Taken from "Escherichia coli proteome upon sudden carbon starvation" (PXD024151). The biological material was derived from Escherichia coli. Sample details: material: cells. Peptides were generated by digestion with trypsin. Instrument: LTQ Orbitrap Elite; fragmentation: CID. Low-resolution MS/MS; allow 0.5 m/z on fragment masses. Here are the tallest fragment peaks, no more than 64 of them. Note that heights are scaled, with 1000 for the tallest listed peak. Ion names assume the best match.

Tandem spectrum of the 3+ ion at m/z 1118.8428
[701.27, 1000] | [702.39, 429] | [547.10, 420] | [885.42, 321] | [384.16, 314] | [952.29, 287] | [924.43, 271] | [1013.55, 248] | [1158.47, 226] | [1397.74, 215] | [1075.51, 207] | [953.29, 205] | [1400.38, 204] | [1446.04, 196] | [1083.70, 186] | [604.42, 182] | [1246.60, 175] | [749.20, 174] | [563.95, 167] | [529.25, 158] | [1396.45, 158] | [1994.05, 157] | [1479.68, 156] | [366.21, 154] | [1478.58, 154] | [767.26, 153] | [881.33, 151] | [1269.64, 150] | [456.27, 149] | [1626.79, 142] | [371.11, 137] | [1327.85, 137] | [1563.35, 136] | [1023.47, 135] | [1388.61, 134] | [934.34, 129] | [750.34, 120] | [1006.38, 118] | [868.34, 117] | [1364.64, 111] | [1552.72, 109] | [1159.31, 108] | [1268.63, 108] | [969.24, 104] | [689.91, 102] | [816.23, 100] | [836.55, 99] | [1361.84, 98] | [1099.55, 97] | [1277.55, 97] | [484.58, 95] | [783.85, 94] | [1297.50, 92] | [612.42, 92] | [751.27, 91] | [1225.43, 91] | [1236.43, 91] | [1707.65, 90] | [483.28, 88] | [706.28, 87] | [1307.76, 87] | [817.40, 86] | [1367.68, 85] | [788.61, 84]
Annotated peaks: 384.16 b5-NH3+ | 547.10 b6-NH3+ | 563.95 b6+ | 604.42 y5+ | 701.27 y6+ | 702.39 y6+ 13C | 767.26 b8-NH3+ | 816.23 y7+ | 868.34 y15++ | 881.33 b9-NH3+ | 952.29 b10-NH3+ | 953.29 b10-NH3+ 13C | 969.24 b10+ | 1023.47 y27+++ or b11-NH3+ | 1099.55 y10+ | 1158.47 y20++ | 1246.60 y11+ | 1327.85 b25++ | 1361.84 y12+ | 1367.68 y24++ | 1396.45 y25++ | 1563.35 y28++
Proposed peptide: GGDGNYGYNAATEEYGNM(ox)IDM(ox)GILDPTKVTR
Posterior probability: 90%
Competing matches: none found
PTMs: oxidation on M18 and oxidation on M21 | Chemical formula: C141H216N38O53S2 | Bonds covered: 12 of 30 | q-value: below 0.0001 | Species: Escherichia coli | Neutral mass: 3353.507 Da | Residues the ladder does not order: G1-D3, G4-Y6, Y8-A10, T12-G16, N17-I19, G22-L24, T27-R31